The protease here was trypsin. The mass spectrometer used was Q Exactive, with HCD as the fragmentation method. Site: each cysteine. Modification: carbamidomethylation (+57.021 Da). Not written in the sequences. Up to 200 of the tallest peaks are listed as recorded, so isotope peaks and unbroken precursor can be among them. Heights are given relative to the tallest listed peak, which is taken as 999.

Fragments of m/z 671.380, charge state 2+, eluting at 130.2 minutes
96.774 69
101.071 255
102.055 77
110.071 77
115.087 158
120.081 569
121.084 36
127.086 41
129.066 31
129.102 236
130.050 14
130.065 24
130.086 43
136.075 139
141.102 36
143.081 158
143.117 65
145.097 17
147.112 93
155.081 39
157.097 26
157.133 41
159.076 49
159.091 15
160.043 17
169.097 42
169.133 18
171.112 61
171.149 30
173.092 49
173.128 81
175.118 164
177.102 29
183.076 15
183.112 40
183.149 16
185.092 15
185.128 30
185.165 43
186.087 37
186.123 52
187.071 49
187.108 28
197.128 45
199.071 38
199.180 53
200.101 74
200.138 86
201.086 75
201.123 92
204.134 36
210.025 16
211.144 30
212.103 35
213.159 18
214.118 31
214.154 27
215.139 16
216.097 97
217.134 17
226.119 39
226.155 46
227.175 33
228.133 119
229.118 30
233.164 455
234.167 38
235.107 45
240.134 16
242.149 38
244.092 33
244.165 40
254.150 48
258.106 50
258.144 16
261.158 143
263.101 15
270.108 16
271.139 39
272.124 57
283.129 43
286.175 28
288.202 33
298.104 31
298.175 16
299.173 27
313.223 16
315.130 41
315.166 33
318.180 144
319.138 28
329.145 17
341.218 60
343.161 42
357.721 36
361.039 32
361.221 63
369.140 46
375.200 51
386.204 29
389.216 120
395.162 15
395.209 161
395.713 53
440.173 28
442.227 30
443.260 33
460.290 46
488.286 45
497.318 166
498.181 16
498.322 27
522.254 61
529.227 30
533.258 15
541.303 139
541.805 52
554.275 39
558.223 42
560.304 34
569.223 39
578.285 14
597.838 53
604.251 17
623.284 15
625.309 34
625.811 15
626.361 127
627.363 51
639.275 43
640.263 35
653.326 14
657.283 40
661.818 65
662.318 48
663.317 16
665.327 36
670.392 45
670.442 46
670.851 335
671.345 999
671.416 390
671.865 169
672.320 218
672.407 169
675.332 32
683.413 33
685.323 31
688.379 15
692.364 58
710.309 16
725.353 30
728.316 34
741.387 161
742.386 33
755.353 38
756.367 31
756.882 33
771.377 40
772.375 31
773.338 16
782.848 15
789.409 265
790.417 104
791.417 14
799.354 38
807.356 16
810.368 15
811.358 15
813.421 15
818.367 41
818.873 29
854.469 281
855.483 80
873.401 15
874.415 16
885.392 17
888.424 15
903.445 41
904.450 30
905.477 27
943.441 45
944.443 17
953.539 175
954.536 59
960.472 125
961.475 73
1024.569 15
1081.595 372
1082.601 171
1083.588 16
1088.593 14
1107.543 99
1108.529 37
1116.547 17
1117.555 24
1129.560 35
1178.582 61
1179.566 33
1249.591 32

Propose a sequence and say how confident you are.
FIGAVLDEPRPK
Reliability: 99%

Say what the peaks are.
* 102.055 = Imm-E
* 120.081 = Imm-F
* 121.084 = Imm-F 13C
* 129.102 = y1-H2O+
* 130.086 = y1-NH3+
* 147.112 = y1+
* 226.155 = y2-H2O+
* 228.133 = internal GAV
* 233.164 = a2+
* 234.167 = a2+ 13C
* 242.149 = internal IGA
* 244.165 = y2+
* 261.158 = b2+
* 318.180 = b3+
* 341.218 = internal IGAV
* 361.221 = a4+
* 389.216 = b4+
* 460.290 = a5+
* 488.286 = b5+
* 497.318 = y4+
* 498.322 = y4+ 13C
* 541.303 = y10++
* 541.805 = y10++ 13C
* 597.838 = y11++
* 626.361 = y5+
* 627.363 = y5+ 13C
* 741.387 = y6+
* 742.386 = y6+ 13C
* 854.469 = y7+
* 953.539 = y8+
* 954.536 = y8+ 13C
* 1024.569 = y9+
* 1081.595 = y10+
* 1082.601 = y10+ 13C

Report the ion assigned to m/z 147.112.
m/z 147.112 = y1+; the last residue (K), charge 1+.

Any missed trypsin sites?
No missed sites.

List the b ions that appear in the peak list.
b2, b3, b4 and b5.